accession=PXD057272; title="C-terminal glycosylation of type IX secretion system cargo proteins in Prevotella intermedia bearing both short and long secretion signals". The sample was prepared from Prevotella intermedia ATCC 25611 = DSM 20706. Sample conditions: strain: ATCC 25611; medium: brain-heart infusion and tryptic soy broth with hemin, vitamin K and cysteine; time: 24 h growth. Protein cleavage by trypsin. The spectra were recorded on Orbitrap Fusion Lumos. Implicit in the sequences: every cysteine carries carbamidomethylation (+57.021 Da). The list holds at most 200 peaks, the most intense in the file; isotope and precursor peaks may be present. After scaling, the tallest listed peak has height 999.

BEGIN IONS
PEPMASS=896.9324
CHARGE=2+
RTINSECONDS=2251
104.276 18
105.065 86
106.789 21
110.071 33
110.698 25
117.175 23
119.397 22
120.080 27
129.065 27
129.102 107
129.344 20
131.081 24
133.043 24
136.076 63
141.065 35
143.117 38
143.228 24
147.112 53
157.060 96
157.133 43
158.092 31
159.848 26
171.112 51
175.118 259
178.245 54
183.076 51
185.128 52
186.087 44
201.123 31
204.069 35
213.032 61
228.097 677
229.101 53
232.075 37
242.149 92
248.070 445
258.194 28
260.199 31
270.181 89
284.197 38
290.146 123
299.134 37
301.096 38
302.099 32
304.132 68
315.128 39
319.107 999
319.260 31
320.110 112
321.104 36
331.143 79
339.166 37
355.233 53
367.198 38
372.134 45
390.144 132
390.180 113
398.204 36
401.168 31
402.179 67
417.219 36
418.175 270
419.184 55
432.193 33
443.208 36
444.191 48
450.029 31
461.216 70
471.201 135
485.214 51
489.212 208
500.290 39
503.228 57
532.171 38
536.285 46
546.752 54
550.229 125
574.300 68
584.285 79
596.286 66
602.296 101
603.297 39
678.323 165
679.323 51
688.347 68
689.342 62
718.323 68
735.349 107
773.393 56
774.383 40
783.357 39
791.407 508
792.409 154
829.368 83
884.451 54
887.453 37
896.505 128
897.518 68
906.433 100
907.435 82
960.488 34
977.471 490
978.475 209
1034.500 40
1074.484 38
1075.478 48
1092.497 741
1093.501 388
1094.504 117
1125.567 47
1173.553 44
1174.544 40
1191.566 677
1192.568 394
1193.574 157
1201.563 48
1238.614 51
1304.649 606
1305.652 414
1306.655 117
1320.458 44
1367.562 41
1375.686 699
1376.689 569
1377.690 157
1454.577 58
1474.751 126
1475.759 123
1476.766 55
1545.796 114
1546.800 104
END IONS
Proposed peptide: SCAVALVDADIKMEDR
Confidence: very strong, 99%
Modified residues: only the fixed ones | Molecular formula: C73H125N21O27S2 | Calculated mass: 1791.8495 Da | Matched intensity: 75%
Peak assignments:
133.043	imm. C(cam)
143.117	AV-CO internal
157.133	AL-CO internal
158.092	y1-NH3
171.112	AV internal
175.118	y1
185.128	AL internal
232.075	CA internal
242.149	AVA internal
248.070	b2
284.197	VAL internal
290.146	y2
301.096	b3-H2O
302.099	DAD internal
319.107	b3
320.110	b3 isotope
331.143	CAV internal
355.233	AVAL internal
390.180	a4
401.168	VDAD internal
402.179	CAVA internal
418.175	b4
419.184	y3
461.216	a5
471.201	b5-H2O
489.212	b5
546.752	y9 2+
550.229	y4
574.300	a6
584.285	b6-H2O
596.286	y10 2+
602.296	b6
603.297	b6 isotope
678.323	y5
679.323	y5 isotope
688.347	y12 2+
773.393	y14 2+
774.383	y6-NH3
791.407	y6
792.409	y6 isotope
906.433	y7
907.435	y7 isotope
977.471	y8
978.475	y8 isotope
1074.484	y9-H2O
1075.478	y9-NH3
1092.497	y9
1093.501	y9 isotope
1094.504	y9 2nd isotope
1173.553	y10-H2O
1191.566	y10
1192.568	y10 isotope
1193.574	y10 2nd isotope
1304.649	y11
1305.652	y11 isotope
1306.655	y11 2nd isotope
1375.686	y12
1376.689	y12 isotope
1377.690	y12 2nd isotope
1474.751	y13
1475.759	y13 isotope
1476.766	y13 2nd isotope
1545.796	y14
1546.800	y14 isotope